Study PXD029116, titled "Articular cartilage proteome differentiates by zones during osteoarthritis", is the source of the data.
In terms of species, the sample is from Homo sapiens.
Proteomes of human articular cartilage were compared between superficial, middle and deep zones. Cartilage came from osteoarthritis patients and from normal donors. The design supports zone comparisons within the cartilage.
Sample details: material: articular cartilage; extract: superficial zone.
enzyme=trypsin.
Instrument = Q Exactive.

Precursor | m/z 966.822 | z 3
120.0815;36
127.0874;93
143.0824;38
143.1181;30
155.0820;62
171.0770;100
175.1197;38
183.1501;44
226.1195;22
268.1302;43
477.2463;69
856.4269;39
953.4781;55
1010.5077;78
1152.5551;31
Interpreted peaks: [(175.1197, "y1"), (856.4269, "y10"), (953.4781, "y11"), (477.2463, "y11^2"), (1010.5077, "y12"), (143.1181, "a2"), (226.1195, "GPA internal"), (268.1302, "GPP[+15.9949] internal")]
Interpretation: GLTGPIGPP[+15.9949]GP[+15.9949]AGANGEKGEVGPP[+15.9949]GPAGSAGAR
Estimated probability: 0.10
Other possibilities: GLTGPIGP[+15.9949]P[+15.9949]GPAGANGEKGEVGPP[+15.9949]GPAGSAGAR (confidence 0.10); GLTGP[+15.9949]IGPP[+15.9949]GPAGANGEKGEVGPP[+15.9949]GPAGSAGAR (confidence 0.10)
Measured neutral mass: 2897.444 Da